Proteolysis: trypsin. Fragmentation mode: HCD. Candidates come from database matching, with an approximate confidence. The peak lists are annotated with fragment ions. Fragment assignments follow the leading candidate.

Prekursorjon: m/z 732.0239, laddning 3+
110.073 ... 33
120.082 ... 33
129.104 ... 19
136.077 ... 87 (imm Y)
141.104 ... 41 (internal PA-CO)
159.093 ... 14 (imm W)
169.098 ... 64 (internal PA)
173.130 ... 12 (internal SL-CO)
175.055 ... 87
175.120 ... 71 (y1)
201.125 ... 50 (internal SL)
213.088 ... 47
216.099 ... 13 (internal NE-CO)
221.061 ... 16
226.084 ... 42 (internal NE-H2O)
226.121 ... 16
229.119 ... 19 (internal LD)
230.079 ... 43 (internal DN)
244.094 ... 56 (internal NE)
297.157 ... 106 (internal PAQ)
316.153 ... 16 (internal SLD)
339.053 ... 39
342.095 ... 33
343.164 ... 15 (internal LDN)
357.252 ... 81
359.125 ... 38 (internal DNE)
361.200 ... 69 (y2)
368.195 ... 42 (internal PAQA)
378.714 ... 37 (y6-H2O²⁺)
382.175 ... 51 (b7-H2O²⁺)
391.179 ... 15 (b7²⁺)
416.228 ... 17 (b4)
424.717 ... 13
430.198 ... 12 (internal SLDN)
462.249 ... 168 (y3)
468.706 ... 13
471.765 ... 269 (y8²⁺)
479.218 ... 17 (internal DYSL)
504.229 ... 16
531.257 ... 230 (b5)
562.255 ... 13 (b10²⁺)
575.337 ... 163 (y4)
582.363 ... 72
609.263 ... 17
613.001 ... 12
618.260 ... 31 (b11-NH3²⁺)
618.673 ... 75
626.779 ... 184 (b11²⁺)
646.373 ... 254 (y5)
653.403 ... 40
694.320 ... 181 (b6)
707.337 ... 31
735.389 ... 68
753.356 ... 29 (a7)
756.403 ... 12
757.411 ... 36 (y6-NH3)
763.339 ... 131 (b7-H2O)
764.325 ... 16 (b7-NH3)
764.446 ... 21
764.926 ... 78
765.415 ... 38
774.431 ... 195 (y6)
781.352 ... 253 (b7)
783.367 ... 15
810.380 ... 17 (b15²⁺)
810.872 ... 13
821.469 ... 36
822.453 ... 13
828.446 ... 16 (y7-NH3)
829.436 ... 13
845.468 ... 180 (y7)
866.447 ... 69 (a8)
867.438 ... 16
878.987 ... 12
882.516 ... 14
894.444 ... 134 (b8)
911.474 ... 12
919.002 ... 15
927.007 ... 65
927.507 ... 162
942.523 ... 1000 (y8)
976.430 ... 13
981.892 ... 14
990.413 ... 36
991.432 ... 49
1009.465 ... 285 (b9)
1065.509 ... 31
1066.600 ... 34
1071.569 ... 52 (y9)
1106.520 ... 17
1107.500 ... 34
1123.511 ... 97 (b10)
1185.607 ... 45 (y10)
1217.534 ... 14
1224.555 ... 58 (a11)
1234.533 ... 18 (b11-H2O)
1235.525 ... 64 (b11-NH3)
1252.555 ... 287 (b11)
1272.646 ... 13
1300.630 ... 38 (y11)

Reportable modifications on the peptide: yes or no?
No, there is none to report.

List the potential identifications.
RSTADYSLDNEPAQALTWR
Reliability: 99%

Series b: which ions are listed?
b4, b5, b6, b7, b8, b9, b10, b11 and b15.

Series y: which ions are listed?
y1, y2, y3, y4, y5, y6, y7, y8, y9, y10 and y11.

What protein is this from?
Zinc finger and SCAN domain-containing protein 20 (ZSCAN20, P17040), residues 285 to 303.